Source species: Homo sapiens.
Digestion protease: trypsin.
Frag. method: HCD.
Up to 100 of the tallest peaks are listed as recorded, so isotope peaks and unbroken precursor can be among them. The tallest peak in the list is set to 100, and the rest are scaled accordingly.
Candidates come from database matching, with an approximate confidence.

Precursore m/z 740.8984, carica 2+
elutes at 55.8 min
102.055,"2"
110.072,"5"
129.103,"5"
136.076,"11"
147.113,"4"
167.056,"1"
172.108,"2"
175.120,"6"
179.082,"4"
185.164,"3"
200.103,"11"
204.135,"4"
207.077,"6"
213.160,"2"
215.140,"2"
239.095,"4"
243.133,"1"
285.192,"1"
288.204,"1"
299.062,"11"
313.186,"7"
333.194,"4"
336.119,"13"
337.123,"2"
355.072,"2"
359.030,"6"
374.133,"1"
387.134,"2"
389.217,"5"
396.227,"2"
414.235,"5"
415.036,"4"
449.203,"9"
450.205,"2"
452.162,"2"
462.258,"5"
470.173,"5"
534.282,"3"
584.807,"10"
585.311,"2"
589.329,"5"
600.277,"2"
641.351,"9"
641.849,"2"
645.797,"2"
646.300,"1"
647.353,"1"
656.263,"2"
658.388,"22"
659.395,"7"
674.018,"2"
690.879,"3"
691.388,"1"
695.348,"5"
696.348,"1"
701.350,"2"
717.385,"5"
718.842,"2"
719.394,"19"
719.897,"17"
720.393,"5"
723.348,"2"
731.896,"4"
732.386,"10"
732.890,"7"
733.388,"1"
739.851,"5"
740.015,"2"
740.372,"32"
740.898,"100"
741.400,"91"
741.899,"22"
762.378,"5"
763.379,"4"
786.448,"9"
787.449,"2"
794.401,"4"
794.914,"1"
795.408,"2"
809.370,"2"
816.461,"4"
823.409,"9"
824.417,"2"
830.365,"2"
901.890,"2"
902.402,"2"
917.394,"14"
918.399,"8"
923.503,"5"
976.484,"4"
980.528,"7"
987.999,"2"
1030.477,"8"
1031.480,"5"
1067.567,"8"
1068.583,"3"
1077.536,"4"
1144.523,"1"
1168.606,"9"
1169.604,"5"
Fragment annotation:
- y1, 175.120
- y2, 288.204
- y6, 658.388
- y7, 786.448
- y8, 923.503
- y8++, 462.258
- y9, 980.528
- y10, 1067.567
- y10++, 534.282
- y11, 1168.606
- y11++, 584.807
- y12++, 641.351
- y13++, 690.879
- b2, 200.103
- b3, 313.186
- b4, 414.235
- b7, 695.348
- b8, 823.409
- b4-H2O, 396.227
- a2, 172.108
- a3, 285.192
- a8, 795.408
- precursor-H2O++, 731.896
- precursor-NH3++, 732.386
- precursor++, 740.898
- internal-VL-CO, 185.164
- internal-VL, 213.160
- internal-LT, 215.140
- imm. H, 110.072
- y11++ 13C, 585.311
- y12++ 13C, 641.849
- y6 13C, 659.395
- b7 13C, 696.348
- precursor-NH3++ 13C, 732.890
- precursor-NH3++ 13C2, 733.388
- precursor++ 13C, 741.400
- precursor++ 13C2, 741.899
- y7 13C, 787.449
- b8 13C, 824.417
- y11 13C, 1169.604
Shortlist:
1. (carb)-GVLTSGHQPSSVLR	99%
Modifications: carbamylation on the N-terminus
Mass error: +1.9 ppm
Bond coverage: 10 of 13
Protein: E3 SUMO-protein ligase PIAS3 (PIAS3, Q9Y6X2)
Residues: 483-496
Species: Homo sapiens
Neutral mass: 1479.782 Da